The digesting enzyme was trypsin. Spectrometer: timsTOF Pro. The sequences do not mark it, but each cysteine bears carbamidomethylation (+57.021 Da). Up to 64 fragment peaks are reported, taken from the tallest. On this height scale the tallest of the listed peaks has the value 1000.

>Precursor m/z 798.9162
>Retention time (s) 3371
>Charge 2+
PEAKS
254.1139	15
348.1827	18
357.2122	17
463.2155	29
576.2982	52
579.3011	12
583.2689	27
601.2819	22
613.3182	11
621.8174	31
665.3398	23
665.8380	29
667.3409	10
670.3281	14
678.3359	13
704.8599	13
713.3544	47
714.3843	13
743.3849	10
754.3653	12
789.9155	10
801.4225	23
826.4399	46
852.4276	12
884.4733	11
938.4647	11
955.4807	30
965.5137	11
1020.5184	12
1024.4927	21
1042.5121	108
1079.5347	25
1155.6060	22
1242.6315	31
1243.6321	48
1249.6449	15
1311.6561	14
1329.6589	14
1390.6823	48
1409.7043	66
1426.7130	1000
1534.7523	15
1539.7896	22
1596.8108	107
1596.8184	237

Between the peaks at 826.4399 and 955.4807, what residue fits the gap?
The peaks are 129.0408 apart, matching glutamate (E) with residue mass 129.0426.

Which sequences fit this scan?
1) GLPSSLSELHLDSNK (confidence 0.99)

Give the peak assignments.
348.1827: y3
463.2155: y4
576.2982: y5
601.2819: internal PSSLSE
621.8174: y11++
665.3398: y12++
665.8380: y12++ isotope
704.8599: y13-H2O++
713.3544: y6
789.9155: prec-H2O++
826.4399: y7
884.4733: b9
938.4647: y8-NH3
955.4807: y8
1024.4927: y9-H2O
1042.5121: y9
1155.6060: y10
1242.6315: y11
1249.6449: b12
1311.6561: y12-H2O
1329.6589: y12
1409.7043: y13-NH3
1426.7130: y13
1539.7896: y14
1596.8184: prec

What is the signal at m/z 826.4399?
That peak, m/z 826.4399, is y7: the last 7 residues (LHLDSNK), charge 1+.

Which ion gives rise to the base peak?
m/z 1426.7130 = y13; the last 13 residues (PSSLSELHLDSNK), charge 1+.

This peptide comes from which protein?
Decorin (A0A8C7QYL3, Oncorhynchus mykiss), residues 228 to 242 (shared; other genes: 5).